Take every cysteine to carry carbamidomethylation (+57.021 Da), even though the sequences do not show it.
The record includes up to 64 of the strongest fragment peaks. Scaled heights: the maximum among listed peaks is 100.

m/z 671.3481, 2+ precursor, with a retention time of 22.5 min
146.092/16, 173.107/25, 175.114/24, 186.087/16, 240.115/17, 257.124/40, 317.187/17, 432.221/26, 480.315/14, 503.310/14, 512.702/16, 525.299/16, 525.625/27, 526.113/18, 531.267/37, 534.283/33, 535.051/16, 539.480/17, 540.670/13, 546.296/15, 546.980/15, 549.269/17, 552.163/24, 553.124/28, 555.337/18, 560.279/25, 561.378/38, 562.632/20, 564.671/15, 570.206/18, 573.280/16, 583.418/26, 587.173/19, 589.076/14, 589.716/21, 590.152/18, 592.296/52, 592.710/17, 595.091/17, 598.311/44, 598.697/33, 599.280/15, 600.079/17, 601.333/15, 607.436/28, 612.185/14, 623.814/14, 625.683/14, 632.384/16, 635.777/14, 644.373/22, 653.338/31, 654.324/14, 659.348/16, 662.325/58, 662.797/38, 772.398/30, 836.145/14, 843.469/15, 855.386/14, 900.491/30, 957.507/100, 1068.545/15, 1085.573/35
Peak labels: y4 (432.221); y6 +LV (644.373); y8 +AQ (843.469); y9 +G (900.491); y10 +G (957.507); y11 +Q (1085.573); b3 +AGQ (257.124); y11-NH3 (1068.545); y11-H2O 2+ (534.283); y12-H2O 2+ (598.311); int. GGA (186.087)
Ranked matches: {"AGQQGGAQLVDAAR": "99%"}
Formula: C54H92N20O20
Theoretical neutral mass: 1340.6797 Da
Protein: phosphatidate phosphatase (TGME49_230690, S8F688)
Order not shown by the fragments: A1-Q3, A7-Q8, L9-V10, D11-R14

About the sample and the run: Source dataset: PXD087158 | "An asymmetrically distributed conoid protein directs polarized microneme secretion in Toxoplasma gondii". Sampled organism(s): Toxoplasma gondii ME49. Recorded for this sample: extract: streptavidin enrichment of biotinylated proteins, in-gel tryptic digest. Cleaved with trypsin.